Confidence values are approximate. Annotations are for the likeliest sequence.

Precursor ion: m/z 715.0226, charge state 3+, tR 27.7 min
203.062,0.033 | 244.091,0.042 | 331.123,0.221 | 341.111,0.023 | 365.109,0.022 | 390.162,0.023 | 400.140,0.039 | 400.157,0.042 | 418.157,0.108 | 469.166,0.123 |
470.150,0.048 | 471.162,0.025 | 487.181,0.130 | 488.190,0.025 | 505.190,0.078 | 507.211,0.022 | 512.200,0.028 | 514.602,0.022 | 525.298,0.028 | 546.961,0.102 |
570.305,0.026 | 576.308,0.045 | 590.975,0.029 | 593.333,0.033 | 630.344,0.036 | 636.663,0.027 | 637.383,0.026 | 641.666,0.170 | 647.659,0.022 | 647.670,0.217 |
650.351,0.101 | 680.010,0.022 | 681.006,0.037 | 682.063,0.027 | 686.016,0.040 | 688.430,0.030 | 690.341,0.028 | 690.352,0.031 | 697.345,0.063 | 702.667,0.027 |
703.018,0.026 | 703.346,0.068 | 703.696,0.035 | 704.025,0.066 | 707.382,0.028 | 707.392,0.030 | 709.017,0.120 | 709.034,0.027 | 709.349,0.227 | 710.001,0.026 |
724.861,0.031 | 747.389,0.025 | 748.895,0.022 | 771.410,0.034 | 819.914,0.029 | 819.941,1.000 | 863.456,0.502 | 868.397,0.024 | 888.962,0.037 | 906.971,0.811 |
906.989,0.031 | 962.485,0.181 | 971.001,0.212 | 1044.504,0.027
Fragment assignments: 650.351 y11²⁺ | 771.410 y13²⁺ +EI | 819.941 y14²⁺ +P | 863.456 y15²⁺ +S | 906.971 y16²⁺ +S | 971.001 y17²⁺ +Q | 647.670 y17³⁺ | 686.016 y18³⁺ +D | 331.123 b3 +SDQ | 418.157 b4 +S | 505.190 b5 +S | 962.485 y17-NH3²⁺ | 487.181 b5-H2O | 390.162 a4 | 709.017 precursor-H2O³⁺ | 709.349 precursor-NH3³⁺ | 244.091 internal DQ
Plausible peptides:
#1 SDQSSPEIDEDRIPNSLLK (confidence 90%)
Elemental formula: C89H147N25O36
Mass error: +0.9 ppm
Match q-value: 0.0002
From protein: Protein phosphatase 1 regulatory subunit 1A (Ppp1r1a, Q9ERT9)
Measured neutral mass: 2142.046 Da
Order taken from the database: E7-I8, D9-K19

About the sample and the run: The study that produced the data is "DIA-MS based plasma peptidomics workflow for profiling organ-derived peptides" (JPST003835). The sample under study is from Mus musculus. Sample conditions: material: kidney; extract: endogenous peptide extract. Keep in mind that nobody digested this sample with a protease before measuring it. The data come from timsTOF HT.